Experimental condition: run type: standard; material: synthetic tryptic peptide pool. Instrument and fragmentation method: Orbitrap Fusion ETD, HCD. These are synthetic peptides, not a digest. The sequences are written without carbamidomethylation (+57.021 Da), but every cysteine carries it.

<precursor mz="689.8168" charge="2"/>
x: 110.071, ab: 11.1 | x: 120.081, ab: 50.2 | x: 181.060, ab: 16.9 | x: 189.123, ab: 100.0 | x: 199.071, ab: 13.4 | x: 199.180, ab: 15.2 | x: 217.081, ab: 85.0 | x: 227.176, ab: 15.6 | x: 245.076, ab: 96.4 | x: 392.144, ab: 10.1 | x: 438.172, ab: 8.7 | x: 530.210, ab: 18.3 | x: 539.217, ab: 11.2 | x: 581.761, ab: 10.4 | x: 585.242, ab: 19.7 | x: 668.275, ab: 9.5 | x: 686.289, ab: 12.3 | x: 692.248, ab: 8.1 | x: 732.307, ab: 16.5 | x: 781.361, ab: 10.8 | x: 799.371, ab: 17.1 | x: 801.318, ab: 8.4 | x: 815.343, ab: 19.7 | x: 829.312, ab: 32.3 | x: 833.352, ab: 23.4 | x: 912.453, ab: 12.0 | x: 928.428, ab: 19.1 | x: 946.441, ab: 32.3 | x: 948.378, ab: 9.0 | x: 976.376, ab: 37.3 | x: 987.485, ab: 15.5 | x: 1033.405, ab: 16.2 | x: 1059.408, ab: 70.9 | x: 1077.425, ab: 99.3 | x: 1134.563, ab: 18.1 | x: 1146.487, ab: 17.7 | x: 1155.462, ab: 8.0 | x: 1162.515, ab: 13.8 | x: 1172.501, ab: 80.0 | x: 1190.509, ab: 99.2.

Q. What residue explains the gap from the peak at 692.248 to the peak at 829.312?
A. That is a gap of 137.064, so it matches histidine (H) (residue mass 137.059).

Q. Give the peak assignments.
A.
189.12	y2
1077.43	b9
1190.51	b10
245.08	b2
217.08	a2
1172.50	b10-H2O
1059.41	b9-H2O
120.08	F immonium
976.38	b8
829.31	b7
530.21	b9-H2O++
1134.56	y10
227.18	LL internal
987.49	y9
199.18	LL-CO internal
1162.52	a10
539.22	b9++
110.07	H immonium
392.14	b3
948.38	a8
438.17	DNAH internal
801.32	a7
692.25	b6

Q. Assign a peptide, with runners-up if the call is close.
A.
  DEFDNAHFTLLG (confident, 99%)

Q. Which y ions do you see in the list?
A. y2, y9 and y10.

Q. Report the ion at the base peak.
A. m/z 189.123: y2, the last 2 residues (LG), charge 1+.